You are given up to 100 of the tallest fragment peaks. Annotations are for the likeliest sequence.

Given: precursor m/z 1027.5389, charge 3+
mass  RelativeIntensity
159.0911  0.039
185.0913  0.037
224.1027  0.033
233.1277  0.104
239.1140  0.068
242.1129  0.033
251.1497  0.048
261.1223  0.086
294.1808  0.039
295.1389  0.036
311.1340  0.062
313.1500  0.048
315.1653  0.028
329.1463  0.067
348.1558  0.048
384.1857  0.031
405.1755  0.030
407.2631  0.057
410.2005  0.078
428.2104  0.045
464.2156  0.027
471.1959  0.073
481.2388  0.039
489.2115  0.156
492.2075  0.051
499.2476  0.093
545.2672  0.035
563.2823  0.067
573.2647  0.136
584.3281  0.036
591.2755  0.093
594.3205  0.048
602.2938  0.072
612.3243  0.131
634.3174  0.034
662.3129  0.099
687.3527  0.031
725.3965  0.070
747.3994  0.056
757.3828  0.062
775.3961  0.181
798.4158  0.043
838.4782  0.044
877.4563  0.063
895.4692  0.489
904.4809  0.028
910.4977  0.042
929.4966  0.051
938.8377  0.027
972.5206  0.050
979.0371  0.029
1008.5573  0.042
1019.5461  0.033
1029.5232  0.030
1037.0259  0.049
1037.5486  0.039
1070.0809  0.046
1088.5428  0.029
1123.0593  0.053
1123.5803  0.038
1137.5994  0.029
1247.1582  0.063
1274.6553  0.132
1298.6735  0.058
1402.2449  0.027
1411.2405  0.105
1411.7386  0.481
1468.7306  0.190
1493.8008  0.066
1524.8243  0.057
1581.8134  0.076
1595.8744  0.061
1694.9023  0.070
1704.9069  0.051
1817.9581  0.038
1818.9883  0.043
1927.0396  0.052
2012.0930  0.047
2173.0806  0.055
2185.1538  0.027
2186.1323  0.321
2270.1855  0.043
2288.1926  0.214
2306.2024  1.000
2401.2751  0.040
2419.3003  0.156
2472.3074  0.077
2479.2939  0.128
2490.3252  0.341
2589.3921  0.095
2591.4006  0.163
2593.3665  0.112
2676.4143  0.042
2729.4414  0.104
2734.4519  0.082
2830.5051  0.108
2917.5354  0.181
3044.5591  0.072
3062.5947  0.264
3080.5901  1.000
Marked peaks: immonium W 159.0911, PS internal 185.0913, PSG-H2O internal 224.1027, a2 233.1277, HT internal 239.1140, PSG internal 242.1129, LH internal 251.1497, b2 261.1223, PPV internal 294.1808, PSQ-H2O internal 295.1389, PSQ internal 313.1500, GSVA internal 315.1653, PSGS internal 329.1463, b3 348.1558, b4 405.1755, LPPV internal 407.2631, PSGSV internal 428.2104, a5 464.2156, y4-H2O 471.1959, y4 489.2115, b5 492.2075, PSGSVA internal 499.2476, a6 563.2823, b6-H2O 573.2647, b6 591.2755, y5 602.2938, a7 634.3174, b7 662.3129, PSQWLL internal 725.3965, a8 747.3994, b8-H2O 757.3828, b8 775.3961, y7 798.4158, y8-H2O 877.4563, y8 895.4692, y9 1008.5573, b19(2+) 1037.0259, y10 1137.5994, y11 1274.6553, y13 1468.7306, y14 1581.8134, y15 1694.9023, b20 2186.1323, y20-H2O 2288.1926, y20 2306.2024, y21-H2O 2401.2751, y21 2419.3003, y22-H2O 2472.3074, b23 2479.2939, y22 2490.3252, y23 2589.3921, y24 2676.4143, b25 2729.4414, b26 2830.5051, y27 2917.5354, precursor 3080.5901
Peptide: YPSGSVALPSQWLLIGHHELPPVLHTTM [99%]
Chemical formula: C143H218N36O38S; Calculated mass: 3079.5953 Da; Precursor error: -0.2 ppm; Matched intensity: 70%; Backbone bonds with an ion: 20 of 27; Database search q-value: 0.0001; From protein: Serine/threonine-protein kinase/endoribonuclease IRE2 (ERN2, Q76MJ5); Precursor neutral mass: 3079.595 Da; Cleavage: one end was not made by the enzyme

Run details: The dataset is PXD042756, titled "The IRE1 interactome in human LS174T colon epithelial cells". The sample was sourced from Homo sapiens. Cleaved with trypsin. The mass spectrometer was Q Exactive. Where isotope peaks gave a fragment's charge, it was converted to its singly charged m/z.